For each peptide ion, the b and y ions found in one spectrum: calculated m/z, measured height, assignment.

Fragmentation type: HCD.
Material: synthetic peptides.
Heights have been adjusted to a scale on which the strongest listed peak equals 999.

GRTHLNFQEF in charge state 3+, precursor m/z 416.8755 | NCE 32
m=166.086 i=999 = y1
m=340.185 i=731 = b6²⁺
m=413.720 i=412 = b7²⁺
m=452.236 i=304 = b4
m=679.363 i=210 = b6
m=565.320 i=158 = b5
m=477.749 i=105 = b8²⁺
m=826.432 i=102 = b7
m=542.270 i=74 = b9²⁺
m=283.164 i=74 = b5²⁺
m=226.622 i=44 = b4²⁺
m=214.130 i=39 = b2
m=954.490 i=26 = b8

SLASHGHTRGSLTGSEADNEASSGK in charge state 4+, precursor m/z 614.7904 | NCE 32
m=789.885 i=999 = b16²⁺
m=449.235 i=635 = y5
m=725.363 i=631 = b15²⁺
m=681.847 i=590 = b14²⁺
m=807.348 i=555 = y8
m=882.917 i=429 = b18²⁺
m=378.198 i=414 = y4
m=692.321 i=331 = y7
m=878.385 i=326 = y9
m=578.278 i=311 = y6
m=204.134 i=265 = y2
m=147.113 i=223 = y1
m=291.166 i=211 = y3
m=825.403 i=200 = b17²⁺
m=602.813 i=194 = b12²⁺
m=653.337 i=193 = b13²⁺
m=201.123 i=181 = b2
m=883.911 i=177 = y18²⁺
m=939.938 i=131 = b19²⁺
m=690.332 i=125 = b7
m=496.251 i=90 = b5
m=1007.428 i=90 = y10
m=546.271 i=83 = b11²⁺
m=588.947 i=71 = b18³⁺
m=553.273 i=59 = b6
m=504.217 i=57 = y10²⁺

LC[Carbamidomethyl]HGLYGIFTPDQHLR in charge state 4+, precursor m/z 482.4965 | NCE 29
m=383.204 i=999 = y6²⁺
m=765.400 i=686 = y6
m=801.371 i=367 = b7
m=433.728 i=250 = y7²⁺
m=553.320 i=208 = y4
m=581.286 i=179 = b5
m=668.347 i=150 = y5
m=468.202 i=124 = b4
m=507.262 i=93 = y8²⁺
m=866.448 i=92 = y7
m=175.119 i=82 = y1
m=914.455 i=73 = b8
m=425.262 i=65 = y3
m=288.203 i=61 = y2
m=744.350 i=56 = b6
m=334.677 i=45 = y5²⁺
m=1013.516 i=43 = y8
m=592.315 i=36 = y10²⁺
m=411.181 i=32 = b3
m=255.805 i=10 = y6³⁺
m=274.122 i=10 = b2
m=213.135 i=8 = y3²⁺

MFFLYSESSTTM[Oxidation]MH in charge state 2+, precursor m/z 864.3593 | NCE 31
m=279.116 i=999 = b2
m=426.185 i=875 = b3
m=1026.387 i=393 = y9
m=1189.450 i=382 = y10
m=810.312 i=213 = y7
m=156.077 i=152 = y1
m=434.153 i=129 = y3
m=535.200 i=127 = y4
m=939.355 i=126 = y8
m=723.280 i=125 = y6
m=1302.534 i=123 = y11
m=539.269 i=105 = b4
m=636.248 i=89 = y5
m=287.117 i=75 = y2
m=1449.603 i=55 = y12
m=702.332 i=13 = b5
m=595.229 i=10 = y10²⁺

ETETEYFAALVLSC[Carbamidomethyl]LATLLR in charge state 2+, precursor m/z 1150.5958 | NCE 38
m=1046.603 i=999 = y9
m=1145.671 i=891 = y10
m=933.519 i=797 = y8
m=1400.829 i=693 = y13
m=1258.755 i=654 = y11
m=231.098 i=646 = b2
m=175.119 i=630 = y1
m=1329.792 i=630 = y12
m=1547.898 i=386 = y14
m=846.487 i=315 = y7
m=502.335 i=295 = y4
m=573.372 i=235 = y5
m=401.287 i=218 = y3
m=360.140 i=216 = b3
m=288.203 i=210 = y2
m=686.456 i=158 = y6
m=461.188 i=133 = b4
m=1710.961 i=129 = y15
m=753.294 i=111 = b6
m=590.230 i=97 = b5
m=1042.436 i=47 = b9
m=971.399 i=37 = b8

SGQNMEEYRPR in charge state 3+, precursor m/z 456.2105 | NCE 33
m=547.756 i=999 = y8²⁺
m=490.735 i=484 = y7²⁺
m=640.296 i=361 = y10²⁺
m=296.172 i=340 = y4²⁺
m=425.214 i=311 = y6²⁺
m=611.785 i=274 = y9²⁺
m=145.061 i=214 = b2
m=360.693 i=187 = y5²⁺
m=272.172 i=156 = y2
m=175.119 i=90 = y1
m=591.336 i=58 = y4
m=849.421 i=46 = y6
m=273.119 i=38 = b3
m=720.379 i=24 = y5
m=980.462 i=13 = y7
m=428.273 i=12 = y3
m=1094.505 i=10 = y8
m=387.162 i=9 = b4
m=214.640 i=8 = y3²⁺

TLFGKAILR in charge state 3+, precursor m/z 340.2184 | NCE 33
m=472.324 i=999 = y4
m=657.441 i=631 = y6
m=175.119 i=335 = y1
m=401.287 i=270 = y3
m=600.419 i=168 = y5
m=288.203 i=159 = y2
m=402.758 i=141 = y7²⁺
m=329.224 i=123 = y6²⁺
m=300.713 i=70 = y5²⁺
m=804.509 i=61 = y7
m=215.139 i=61 = b2

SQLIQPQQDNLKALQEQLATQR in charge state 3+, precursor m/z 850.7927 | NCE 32
m=991.027 i=999 = y17²⁺
m=329.182 i=316 = b3
m=1157.627 i=224 = y10
m=973.506 i=197 = y8
m=216.098 i=164 = b2
m=442.266 i=150 = b4
m=1285.722 i=120 = y11
m=845.448 i=114 = y7
m=1086.590 i=104 = y9
m=475.262 i=101 = y4
m=716.405 i=83 = y6
m=404.225 i=68 = y3
m=175.119 i=65 = y1
m=878.471 i=63 = y15²⁺
m=570.325 i=63 = b5
m=588.346 i=58 = y5
m=1111.598 i=54 = y19²⁺
m=942.500 i=50 = y16²⁺
m=1512.849 i=43 = y13
m=1055.056 i=41 = y18²⁺
m=982.016 i=41 = b17²⁺
m=643.365 i=37 = y11²⁺
m=814.442 i=32 = y14²⁺
m=303.178 i=30 = y2
m=1627.876 i=24 = y14
m=1265.648 i=23 = b11
m=756.928 i=17 = y13²⁺
m=423.227 i=15 = y7²⁺

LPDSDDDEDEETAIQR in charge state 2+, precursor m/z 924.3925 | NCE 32
m=867.850 i=999 = y15²⁺
m=961.458 i=322 = y8
m=1637.641 i=320 = y14
m=1205.528 i=297 = y10
m=846.432 i=290 = y7
m=1522.614 i=280 = y13
m=1090.501 i=268 = y9
m=1320.555 i=242 = y11
m=588.346 i=236 = y5
m=303.178 i=231 = y2
m=717.389 i=203 = y6
m=1435.582 i=179 = y12
m=487.299 i=168 = y4
m=416.262 i=165 = y3
m=175.119 i=157 = y1
m=326.171 i=135 = b3
m=211.144 i=90 = b2
m=528.230 i=83 = b5
m=643.257 i=71 = b6
m=758.284 i=69 = b7
m=1002.353 i=56 = b9
m=1734.694 i=48 = y15
m=413.203 i=41 = b4
m=887.326 i=29 = b8
m=1432.523 i=24 = b13
m=761.811 i=11 = y13²⁺
m=1131.396 i=10 = b10
m=1260.439 i=10 = b11
m=1545.608 i=8 = b14
m=1361.486 i=8 = b12